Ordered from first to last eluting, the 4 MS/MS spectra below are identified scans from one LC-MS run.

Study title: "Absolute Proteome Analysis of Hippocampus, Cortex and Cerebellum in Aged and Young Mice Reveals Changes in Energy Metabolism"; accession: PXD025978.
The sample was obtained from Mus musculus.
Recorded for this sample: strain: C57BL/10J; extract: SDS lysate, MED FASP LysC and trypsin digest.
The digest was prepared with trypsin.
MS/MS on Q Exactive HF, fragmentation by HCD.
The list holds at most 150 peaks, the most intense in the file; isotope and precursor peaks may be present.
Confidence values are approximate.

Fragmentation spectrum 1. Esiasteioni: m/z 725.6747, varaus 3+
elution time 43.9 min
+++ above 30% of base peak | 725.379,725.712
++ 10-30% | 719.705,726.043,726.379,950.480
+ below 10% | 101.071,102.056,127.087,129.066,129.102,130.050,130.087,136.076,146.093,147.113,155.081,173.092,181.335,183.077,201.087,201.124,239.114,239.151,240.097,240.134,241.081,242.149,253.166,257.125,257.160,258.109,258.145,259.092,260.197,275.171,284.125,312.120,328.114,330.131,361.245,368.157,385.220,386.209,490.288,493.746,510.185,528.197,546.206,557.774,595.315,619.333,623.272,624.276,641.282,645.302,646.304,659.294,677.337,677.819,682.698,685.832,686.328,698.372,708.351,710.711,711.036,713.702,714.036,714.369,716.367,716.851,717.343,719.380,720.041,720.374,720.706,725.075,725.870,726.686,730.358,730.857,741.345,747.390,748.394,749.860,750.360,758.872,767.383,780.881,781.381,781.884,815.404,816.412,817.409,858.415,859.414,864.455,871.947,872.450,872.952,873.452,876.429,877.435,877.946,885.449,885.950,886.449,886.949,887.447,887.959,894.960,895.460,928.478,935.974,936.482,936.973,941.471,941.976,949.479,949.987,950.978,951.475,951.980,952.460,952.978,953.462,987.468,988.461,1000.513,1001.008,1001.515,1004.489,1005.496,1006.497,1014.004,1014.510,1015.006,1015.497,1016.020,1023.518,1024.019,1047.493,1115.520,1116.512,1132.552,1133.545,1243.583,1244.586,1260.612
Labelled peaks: y1 +K 147.113; y2 +L 260.197; y3 +T 361.245; y4 +E 490.288; y5 +E 619.333; y6 +Q 747.390; y7 +E 876.429; y8 +Q 1004.489; y9 +Q 1132.552; y10 +Q 1260.612; y12++ +QQ 758.872; y13++ +L 815.404; b2 +EA 201.087; b3 +E 330.131; b5 +ES 546.206; b6 +L 659.294; y1-H2O 129.102; y1-NH3 130.087; y6-NH3 730.358; y7-H2O 858.415; y8-NH3 987.468; y8-H2O++ 493.746; y9-NH3 1115.520; y9-H2O++ 557.774; y10-NH3 1243.583; y11-H2O++ 685.832; y12-H2O++ 749.860; y12-NH3++ 750.360; b2-H2O 183.077; b3-H2O 312.120; b5-H2O 528.197; b6-H2O 641.282; a1 102.056; a2 173.092; imm. Q 101.071; y11-H2O++ isotope 686.328; y6 isotope 748.394; y7-H2O isotope 859.414; y7 isotope 877.435; y8 isotope 1005.496; y8 2nd isotope 1006.497; y9 isotope 1133.545; y10-NH3 isotope 1244.586
Candidates, best first:
- EAEESLQQQQQEQEETLK: 0.99
Theoretical neutral mass: 2173.9975 Da
Error: +2.2 ppm
Backbone bonds with an ion: 14 of 17
Organism: Mus musculus

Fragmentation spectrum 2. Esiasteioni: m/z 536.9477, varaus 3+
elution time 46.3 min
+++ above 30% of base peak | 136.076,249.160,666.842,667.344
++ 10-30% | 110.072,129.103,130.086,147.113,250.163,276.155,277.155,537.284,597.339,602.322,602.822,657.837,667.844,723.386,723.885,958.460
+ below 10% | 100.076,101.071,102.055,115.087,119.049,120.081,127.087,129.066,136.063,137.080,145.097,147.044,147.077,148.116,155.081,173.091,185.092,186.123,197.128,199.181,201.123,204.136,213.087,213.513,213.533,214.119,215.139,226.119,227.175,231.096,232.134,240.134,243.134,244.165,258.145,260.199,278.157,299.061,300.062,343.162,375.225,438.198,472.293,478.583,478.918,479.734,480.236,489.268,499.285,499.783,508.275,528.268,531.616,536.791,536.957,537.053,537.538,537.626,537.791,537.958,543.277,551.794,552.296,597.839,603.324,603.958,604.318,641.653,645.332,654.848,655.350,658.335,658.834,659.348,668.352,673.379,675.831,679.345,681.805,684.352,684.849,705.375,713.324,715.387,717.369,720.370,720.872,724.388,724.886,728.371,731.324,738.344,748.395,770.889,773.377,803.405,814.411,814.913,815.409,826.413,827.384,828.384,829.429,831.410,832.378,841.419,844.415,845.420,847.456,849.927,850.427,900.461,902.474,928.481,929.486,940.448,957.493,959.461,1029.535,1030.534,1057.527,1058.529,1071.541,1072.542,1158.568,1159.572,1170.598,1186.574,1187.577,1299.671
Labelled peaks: y1 +K 147.113; y2 +E 276.155; y3 +V 375.225; y4 +N 489.268; y6 +AI 673.379; y9++ +ARD 508.275; y10++ +S 551.794; y11++ +T 602.322; y12++ +E 666.842; y13++ +I 723.386; b2 +YI 277.155; y1-H2O 129.103; y1-NH3 130.086; y2-H2O 258.145; y10-NH3++ 543.277; y12-H2O++ 657.837; b7-H2O 803.405; a2 249.160; int. NV-CO 186.123; int. ET-H2O 213.087; int. NV 214.119; int. IE-CO 215.139; int. ET 231.096; int. IE 243.134; int. NVE 343.162; imm. E 102.055; imm. Y 136.076; imm. Y isotope 137.080; y1 isotope 148.116; a2 isotope 250.163; b2 isotope 278.157; y10++ isotope 552.296; y11++ isotope 602.822; y11++ 2nd isotope 603.324; y12-H2O++ isotope 658.335; y12-H2O++ 2nd isotope 658.834; y12++ isotope 667.344; y12++ 2nd isotope 667.844; y13++ isotope 723.885; y13++ 2nd isotope 724.388; y13++ 3rd isotope 724.886
Candidates, best first:
- YIETSARDAINVEK: 0.99
Theoretical neutral mass: 1607.8155 Da
Error: +3.6 ppm
Backbone bonds with an ion: 10 of 13
Organism: Mus musculus

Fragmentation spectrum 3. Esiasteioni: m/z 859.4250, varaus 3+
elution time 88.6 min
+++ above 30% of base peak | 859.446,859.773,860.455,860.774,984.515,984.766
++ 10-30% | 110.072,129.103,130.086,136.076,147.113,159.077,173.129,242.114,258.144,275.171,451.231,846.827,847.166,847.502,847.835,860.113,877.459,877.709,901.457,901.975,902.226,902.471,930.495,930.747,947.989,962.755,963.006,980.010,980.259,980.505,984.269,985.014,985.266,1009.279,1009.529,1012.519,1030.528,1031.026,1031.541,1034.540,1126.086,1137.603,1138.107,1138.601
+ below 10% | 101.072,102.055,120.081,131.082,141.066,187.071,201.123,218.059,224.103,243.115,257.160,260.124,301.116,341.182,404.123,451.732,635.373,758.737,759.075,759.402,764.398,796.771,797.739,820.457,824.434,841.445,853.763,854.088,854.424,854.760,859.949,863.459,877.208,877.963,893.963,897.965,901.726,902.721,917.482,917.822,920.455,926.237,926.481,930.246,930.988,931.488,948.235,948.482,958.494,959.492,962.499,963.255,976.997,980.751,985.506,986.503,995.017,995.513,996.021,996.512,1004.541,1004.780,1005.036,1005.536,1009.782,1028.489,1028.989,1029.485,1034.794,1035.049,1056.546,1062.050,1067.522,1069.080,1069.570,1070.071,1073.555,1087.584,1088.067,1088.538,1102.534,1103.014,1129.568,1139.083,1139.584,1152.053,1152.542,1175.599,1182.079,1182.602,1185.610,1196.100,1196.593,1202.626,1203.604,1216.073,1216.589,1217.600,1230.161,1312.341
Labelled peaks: y1 +K 147.113; y2 +Q 275.171; y6 764.398; y7 +H 901.457; y7++ 451.231; y17++ 995.017; y18++ +A 1030.528; b2 +GE 187.071; b3 +N 301.116; b4 +C 404.123; b19++ 1028.489; y1-H2O 129.103; y1-NH3 130.086; y2-H2O 257.160; y2-NH3 258.144; y20-H2O++ 1129.568; a2 159.077; prec-NH3+++ 853.763; imm. Q 101.072; imm. E 102.055; imm. H 110.072; imm. F 120.081; y7++ isotope 451.732; y17++ isotope 995.513; y17++ 2nd isotope 996.021; b19++ isotope 1028.989; b19++ 2nd isotope 1029.485; y18++ isotope 1031.026
Candidates, best first:
- GENCIAAGRLFVEDSIHDQFVQK: 0.90
Theoretical neutral mass: 2575.2489 Da
Error: +1.6 ppm
Backbone bonds with an ion: 10 of 22
Organism: Mus musculus

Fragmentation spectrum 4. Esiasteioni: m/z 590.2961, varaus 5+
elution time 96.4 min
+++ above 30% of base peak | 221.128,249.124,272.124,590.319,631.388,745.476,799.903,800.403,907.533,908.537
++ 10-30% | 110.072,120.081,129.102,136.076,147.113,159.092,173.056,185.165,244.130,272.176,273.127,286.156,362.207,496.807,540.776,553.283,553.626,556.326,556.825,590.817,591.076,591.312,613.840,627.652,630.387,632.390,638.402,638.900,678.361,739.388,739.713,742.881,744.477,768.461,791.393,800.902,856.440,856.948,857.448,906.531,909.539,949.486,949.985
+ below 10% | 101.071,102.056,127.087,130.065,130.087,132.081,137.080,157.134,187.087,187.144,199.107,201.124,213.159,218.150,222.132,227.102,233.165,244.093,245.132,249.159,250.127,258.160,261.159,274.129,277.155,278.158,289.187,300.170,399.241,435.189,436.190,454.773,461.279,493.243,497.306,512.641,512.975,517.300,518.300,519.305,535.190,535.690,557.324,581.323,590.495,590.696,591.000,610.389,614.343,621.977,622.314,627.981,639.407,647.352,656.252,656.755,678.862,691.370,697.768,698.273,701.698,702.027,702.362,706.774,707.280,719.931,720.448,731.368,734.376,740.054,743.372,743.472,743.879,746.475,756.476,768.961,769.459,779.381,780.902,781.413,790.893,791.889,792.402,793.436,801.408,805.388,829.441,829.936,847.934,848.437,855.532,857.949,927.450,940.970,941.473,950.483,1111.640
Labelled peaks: y1 +K 147.113; y7 756.476; y8 +V 855.532; y9++ +H 496.807; y12++ +GLL 638.402; y13++ +Y 719.931; y14++ +P 768.461; y14+++ 512.641; b2 +PE 227.102; b9++ 535.190; b11++ +IE 656.252; b12++ +T 706.774; y1-H2O 129.102; y1-NH3 130.087; b12-H2O++ 697.768; a2 199.107; imm. E 102.056; imm. H 110.072; imm. Y 136.076; imm. W 159.092; imm. Y isotope 137.080; y9++ isotope 497.306; y14+++ isotope 512.975; b9++ isotope 535.690; y12++ isotope 638.900; y12++ 2nd isotope 639.407; b11++ isotope 656.755; b12-H2O++ isotope 698.273; b12++ isotope 707.280; y14++ isotope 768.961; y14++ 2nd isotope 769.459
Candidates, best first:
- PECWDGEHDIETPYGLLHVVIRGSPK: 0.90
Theoretical neutral mass: 2946.4334 Da
Error: +3.6 ppm
Backbone bonds with an ion: 10 of 25
Organism: Mus musculus
Further peaks fit a co-eluting peptide: DGVYILDLAAK [z=2] - b2 173.056; y2 218.150; b3 272.124; y3 289.187; b4 435.189; y5 517.300; y6 630.387; y7 743.472; y8 906.531